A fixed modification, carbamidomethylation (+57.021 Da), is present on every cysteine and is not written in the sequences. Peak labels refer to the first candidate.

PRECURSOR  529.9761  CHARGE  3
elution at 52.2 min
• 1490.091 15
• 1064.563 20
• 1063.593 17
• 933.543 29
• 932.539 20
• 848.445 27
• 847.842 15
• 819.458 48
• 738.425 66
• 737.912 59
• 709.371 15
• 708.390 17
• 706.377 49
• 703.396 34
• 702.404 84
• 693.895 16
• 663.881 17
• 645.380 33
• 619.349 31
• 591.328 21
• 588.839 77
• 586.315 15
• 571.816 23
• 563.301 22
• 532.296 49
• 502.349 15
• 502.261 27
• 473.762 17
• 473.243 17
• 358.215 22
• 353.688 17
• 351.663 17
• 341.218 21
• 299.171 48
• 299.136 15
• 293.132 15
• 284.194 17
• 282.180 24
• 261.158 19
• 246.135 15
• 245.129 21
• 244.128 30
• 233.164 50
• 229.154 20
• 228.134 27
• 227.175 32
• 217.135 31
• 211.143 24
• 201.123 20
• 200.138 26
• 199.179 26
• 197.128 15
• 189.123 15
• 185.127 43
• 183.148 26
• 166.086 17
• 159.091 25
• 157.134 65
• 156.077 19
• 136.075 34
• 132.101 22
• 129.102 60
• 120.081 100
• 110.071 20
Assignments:
619.35	y(5)
706.38	y(6)
353.69	y(6) 2+
819.46	y(7)
932.54	y(8)
1063.59	y(9)
532.30	y(9) 2+
588.84	y(10) 2+
645.38	y(11) 2+
702.40	y(12) 2+
737.91	y(13) 2+
185.13	b(2)
299.17	b(3)
693.90	y(12)-NH3 2+
157.13	a(2)
341.22	int NLL
358.22	int LLM
110.07	H immonium
Best hit: LANLLMLLSHVRHA
Certainty: 99%
Molecular formula: C71H122N22O17S
Calculated mass: 1586.9079 Da
Bond coverage: 9 of 13
Observed mass: 1586.906 Da
Residues whose order the peaks leave open: H10-A14

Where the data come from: Recorded for this sample: run type: standard. Precursor fragmentation: HCD. Sample: chemically synthesised peptides.